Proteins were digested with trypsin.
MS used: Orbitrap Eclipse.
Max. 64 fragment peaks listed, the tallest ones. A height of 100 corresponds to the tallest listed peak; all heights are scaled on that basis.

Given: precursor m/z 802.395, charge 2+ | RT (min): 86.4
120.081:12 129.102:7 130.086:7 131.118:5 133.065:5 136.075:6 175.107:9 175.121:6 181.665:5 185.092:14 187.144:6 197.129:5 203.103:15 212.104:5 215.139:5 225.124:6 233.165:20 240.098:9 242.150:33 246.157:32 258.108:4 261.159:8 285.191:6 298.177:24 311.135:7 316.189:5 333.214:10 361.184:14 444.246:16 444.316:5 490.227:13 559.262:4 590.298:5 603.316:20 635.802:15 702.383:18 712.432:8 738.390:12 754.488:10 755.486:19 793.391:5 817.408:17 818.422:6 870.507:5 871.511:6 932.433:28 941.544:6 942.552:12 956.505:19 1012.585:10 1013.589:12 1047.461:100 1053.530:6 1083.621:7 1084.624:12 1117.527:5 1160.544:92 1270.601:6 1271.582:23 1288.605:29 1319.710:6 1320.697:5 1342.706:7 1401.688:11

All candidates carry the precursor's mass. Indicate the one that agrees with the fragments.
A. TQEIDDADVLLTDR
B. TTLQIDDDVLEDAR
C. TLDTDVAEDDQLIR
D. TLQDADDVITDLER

The answer is B. b and y ions that find a matching peak: 1 for A, 15 for B, 2 for C and 2 for D.

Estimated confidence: secure
Assigned peaks: 175.107 = a2; 175.121 = y1; 185.092 = b2-H2O; 187.144 = internal-TL-CO; 197.129 = internal-TL-H2O; 203.103 = b2; 215.139 = internal-TL; 242.150 = internal-LQ; 246.157 = y2; 298.177 = b3-H2O; 316.189 = b3; 361.184 = y3; 444.246 = b4; 490.227 = y4; 603.316 = y5; 635.802 = y11-H2O(2+); 702.383 = y6; 793.391 = p-H2O(2+); 817.408 = y7; 932.433 = y8; 1047.461 = y9; 1160.544 = y10; 1270.601 = y11-H2O; 1271.582 = y11-NH3; 1288.605 = y11; 1401.688 = y12